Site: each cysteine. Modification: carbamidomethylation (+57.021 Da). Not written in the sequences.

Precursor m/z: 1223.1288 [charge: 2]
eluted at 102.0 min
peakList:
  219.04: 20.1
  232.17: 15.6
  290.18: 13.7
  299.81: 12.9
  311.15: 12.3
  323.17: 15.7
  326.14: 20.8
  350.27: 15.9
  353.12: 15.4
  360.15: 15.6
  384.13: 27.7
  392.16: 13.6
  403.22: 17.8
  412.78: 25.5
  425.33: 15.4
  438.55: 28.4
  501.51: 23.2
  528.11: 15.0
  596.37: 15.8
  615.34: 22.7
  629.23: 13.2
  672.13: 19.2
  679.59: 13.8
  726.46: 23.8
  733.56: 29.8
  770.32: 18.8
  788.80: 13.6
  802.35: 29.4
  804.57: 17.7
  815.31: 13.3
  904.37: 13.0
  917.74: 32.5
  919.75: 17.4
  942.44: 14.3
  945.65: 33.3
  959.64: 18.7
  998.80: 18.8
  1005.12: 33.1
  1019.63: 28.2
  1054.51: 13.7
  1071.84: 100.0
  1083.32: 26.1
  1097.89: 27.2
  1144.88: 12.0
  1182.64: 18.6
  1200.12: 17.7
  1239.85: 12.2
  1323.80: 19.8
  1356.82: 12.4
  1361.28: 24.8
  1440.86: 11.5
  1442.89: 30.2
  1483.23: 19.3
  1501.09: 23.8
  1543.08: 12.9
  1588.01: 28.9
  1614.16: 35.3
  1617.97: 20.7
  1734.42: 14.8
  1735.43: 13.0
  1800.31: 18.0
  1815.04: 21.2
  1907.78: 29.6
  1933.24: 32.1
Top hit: LDPSSFGQLSTLQPGELGTIEQK
Confidence in the match: 0.90
Mods: none
Elemental formula: C107H173N27O38
Precursor mass error: -0.2 ppm
Intensity explained: 21%
Bonds covered: 6 of 22
Organism: Deinococcus radiodurans
Observed mass: 2444.243 Da
Annotated peaks: 326.14 (b3), 788.80 (y7), 804.57 (a8), 917.74 (y8), 945.65 (b9), 1071.84 (y10), 1356.82 (b13-H2O), 1501.09 (y14), 1614.16 (y15)

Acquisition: Cleaved with trypsin. Peptides were fragmented with HCD. MS2 resolution: low (0.5 m/z tolerance).